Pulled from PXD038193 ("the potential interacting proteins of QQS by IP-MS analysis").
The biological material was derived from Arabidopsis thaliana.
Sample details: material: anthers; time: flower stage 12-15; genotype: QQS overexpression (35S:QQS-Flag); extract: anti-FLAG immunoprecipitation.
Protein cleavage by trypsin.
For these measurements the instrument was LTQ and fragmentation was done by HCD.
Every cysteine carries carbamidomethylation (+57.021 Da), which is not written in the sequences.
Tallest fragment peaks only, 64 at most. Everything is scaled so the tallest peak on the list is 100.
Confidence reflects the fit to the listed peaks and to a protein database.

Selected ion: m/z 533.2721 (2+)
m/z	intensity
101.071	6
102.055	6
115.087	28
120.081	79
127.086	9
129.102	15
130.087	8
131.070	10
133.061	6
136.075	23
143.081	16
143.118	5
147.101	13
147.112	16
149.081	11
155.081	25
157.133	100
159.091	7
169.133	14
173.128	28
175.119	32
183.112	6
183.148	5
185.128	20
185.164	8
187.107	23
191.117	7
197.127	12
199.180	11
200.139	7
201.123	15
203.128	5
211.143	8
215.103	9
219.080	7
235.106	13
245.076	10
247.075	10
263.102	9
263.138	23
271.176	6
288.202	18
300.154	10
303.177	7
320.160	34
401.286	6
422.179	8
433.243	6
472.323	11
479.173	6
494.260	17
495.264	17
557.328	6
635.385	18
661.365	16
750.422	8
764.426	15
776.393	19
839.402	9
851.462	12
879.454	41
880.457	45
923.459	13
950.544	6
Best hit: AAFDSWQIK (confidence 75%)
Observed mass: 1064.530 Da
Fragment assignments: 147.11 = y1, 661.37 = y5, 776.39 = y6, 923.46 = y7, 143.08 = b2, 129.10 = y1-H2O, 130.09 = y1-NH3, 115.09 = a2, 101.07 = immonium Q, 120.08 = immonium F, 159.09 = immonium W